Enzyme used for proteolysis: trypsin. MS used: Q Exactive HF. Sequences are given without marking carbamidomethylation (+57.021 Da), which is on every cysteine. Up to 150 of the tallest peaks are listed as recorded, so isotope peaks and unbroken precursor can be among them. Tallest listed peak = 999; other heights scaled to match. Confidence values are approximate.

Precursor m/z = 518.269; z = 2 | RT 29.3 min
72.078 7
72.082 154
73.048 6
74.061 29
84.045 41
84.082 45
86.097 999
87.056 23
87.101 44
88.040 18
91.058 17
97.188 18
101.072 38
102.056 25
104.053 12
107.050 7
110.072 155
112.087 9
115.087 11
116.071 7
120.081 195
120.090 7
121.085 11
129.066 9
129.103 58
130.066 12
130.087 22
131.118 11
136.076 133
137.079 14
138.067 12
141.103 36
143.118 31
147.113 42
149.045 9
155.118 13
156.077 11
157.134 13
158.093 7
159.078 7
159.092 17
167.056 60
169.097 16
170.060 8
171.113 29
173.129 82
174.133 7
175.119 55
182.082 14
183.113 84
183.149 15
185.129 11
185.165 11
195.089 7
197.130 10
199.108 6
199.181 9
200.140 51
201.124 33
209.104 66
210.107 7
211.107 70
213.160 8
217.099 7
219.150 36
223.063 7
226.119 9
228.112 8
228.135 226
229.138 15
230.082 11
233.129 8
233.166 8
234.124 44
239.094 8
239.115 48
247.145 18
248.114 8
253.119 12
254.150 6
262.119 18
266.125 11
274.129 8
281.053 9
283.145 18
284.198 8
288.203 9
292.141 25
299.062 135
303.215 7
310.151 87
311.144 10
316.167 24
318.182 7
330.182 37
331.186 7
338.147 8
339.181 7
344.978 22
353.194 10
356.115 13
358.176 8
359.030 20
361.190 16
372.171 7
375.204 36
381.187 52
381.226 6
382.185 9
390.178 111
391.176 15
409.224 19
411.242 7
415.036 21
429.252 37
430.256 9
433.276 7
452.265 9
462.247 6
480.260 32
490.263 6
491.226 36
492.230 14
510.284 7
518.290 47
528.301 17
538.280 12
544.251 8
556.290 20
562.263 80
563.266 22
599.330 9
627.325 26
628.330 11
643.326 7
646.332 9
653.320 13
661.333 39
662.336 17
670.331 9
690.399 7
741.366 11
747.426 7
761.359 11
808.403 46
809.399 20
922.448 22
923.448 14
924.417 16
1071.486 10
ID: INFVATHAY 0.99
PTMs: none; Elemental formula: C49H70N12O13; Share of listed intensity explained: 63%; Cleavages seen: 8 of 8; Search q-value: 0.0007; Precursor neutral mass: 1034.523 Da
Labelled peaks: immonium L/I (86.097) | b2 (228.135) | immonium F (120.081) | immonium H (110.072) | immonium V (72.082) | immonium Y (136.076) | y3 (390.178) | ATH internal (310.151) | y5 (562.263) | b2-NH3 (211.107) | HA internal (209.104) | ATHA internal (381.187) | a2 (200.140) | TH internal (239.115) | y7 (808.403) | NF-CO internal (234.124) | immonium L/I M+1 (87.101) | y6 (661.333) | y4 (491.226) | FV-CO internal (219.150) | b3 (375.204) | VA-CO internal (143.118) | VA internal (171.113) | immonium T (74.061) | ATH-H2O internal (292.141) | immonium N (87.056) | y5 M+1 (563.266) | y8 (922.448) | y7 M+1 (809.399) | NF internal (262.119) | FV internal (247.145) | y6 M+1 (662.336) | NFV internal (361.190) | b2 M+1 (229.138) | y8 M+1 (923.448) | immonium Y M+1 (137.079) | y4 M+1 (492.230) | y1 (182.082) | y2 (253.119) | immonium F M+1 (121.085) | b3-NH3 (358.176) | y5-H2O (544.251) | y3-H2O (372.171) | HA internal M+1 (210.107) | y6-H2O (643.326) | FVA internal (318.182)